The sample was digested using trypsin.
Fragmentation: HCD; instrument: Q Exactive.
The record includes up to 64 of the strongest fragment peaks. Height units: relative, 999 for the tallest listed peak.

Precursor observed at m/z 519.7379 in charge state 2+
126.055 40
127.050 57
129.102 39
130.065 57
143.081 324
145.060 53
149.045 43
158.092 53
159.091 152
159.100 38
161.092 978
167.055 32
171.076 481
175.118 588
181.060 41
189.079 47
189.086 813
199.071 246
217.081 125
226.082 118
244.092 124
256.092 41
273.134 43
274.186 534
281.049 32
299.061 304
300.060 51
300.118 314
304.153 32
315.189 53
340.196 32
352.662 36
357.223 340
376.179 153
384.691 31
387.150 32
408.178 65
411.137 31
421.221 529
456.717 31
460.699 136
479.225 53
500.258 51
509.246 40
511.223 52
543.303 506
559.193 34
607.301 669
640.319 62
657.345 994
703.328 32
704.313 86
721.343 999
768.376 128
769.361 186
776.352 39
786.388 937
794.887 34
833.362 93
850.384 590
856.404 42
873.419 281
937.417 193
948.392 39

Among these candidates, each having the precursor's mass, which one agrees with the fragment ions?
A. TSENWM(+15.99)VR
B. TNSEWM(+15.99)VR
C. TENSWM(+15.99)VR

A
Matched b and y fragment ions: 9 for A, 6 for B and 6 for C.

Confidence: near certain, 99%
Peak identities:
mz,ion
175.12,y1+
274.19,y2+
421.22,y3+
607.30,y4+
304.15,y4++
721.34,y5+
850.38,y6+
937.42,y7+
189.09,b2+
158.09,y1-NH3+
357.22,y3-CH4SO+
543.30,y4-CH4SO+
657.35,y5-CH4SO+
704.31,y5-NH3+
352.66,y5-NH3++
786.39,y6-CH4SO+
833.36,y6-NH3+
873.42,y7-CH4SO+
460.70,y7-NH3++
171.08,b2-H2O+
300.12,b3-H2O+
161.09,a2+
511.22,precursor-NH3++
199.07,internal SE-H2O
217.08,internal SE
226.08,internal EN-H2O
244.09,internal EN
159.09,Imm-W